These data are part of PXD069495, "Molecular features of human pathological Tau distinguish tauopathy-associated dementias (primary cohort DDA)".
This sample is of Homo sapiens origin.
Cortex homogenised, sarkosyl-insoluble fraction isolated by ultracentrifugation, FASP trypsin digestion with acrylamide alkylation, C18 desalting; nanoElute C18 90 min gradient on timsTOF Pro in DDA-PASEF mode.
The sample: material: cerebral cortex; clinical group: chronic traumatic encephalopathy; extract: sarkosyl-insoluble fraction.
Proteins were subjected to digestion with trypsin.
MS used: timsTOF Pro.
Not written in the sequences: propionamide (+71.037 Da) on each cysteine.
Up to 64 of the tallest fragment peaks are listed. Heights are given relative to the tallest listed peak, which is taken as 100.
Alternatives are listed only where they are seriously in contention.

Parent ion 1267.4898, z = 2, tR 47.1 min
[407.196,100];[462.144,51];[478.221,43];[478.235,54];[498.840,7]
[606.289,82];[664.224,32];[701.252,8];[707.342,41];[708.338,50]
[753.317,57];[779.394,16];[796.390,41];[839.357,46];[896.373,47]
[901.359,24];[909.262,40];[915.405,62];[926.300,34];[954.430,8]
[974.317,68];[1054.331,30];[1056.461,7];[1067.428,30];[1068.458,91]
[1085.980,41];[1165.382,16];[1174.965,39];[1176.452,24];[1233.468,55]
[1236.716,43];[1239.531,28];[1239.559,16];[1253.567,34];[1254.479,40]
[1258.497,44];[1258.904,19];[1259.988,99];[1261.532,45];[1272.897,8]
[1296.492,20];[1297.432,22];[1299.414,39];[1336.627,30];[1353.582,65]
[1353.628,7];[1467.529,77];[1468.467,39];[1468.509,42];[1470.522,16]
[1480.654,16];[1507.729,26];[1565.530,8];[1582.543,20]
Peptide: NADM(ox)SEDM(ox)QQDAVDCATQAMEK
Certainty: 0.99
PTMs: oxidation on M4 and oxidation on M8; Formula: C96H156N28O44S4; Mass error: -2.5 ppm; Intensity explained: 32%; Backbone bonds with an ion: 11 of 21; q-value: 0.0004; Protein match: Dynein light chain 2, cytoplasmic (DYNLL2, Q96FJ2); Measured neutral mass: 2532.965 Da; Order taken from the database: N1-A2, D3-E6, D7-M8, Q10-D11, A12-V13, C15-A16, M20-K22
Identified fragments: 407.196: y3, 478.235: y4, 606.289: y5, 664.224: b6, 707.342: y6, 909.262: b8-NH3, 926.300: b8, 1054.331: b9, 1165.382: b10-NH3, 1174.965: y20++, 1258.497: prec-H2O++, 1297.432: b11, 1467.529: b13, 1480.654: y13, 1565.530: b14-NH3, 1582.543: b14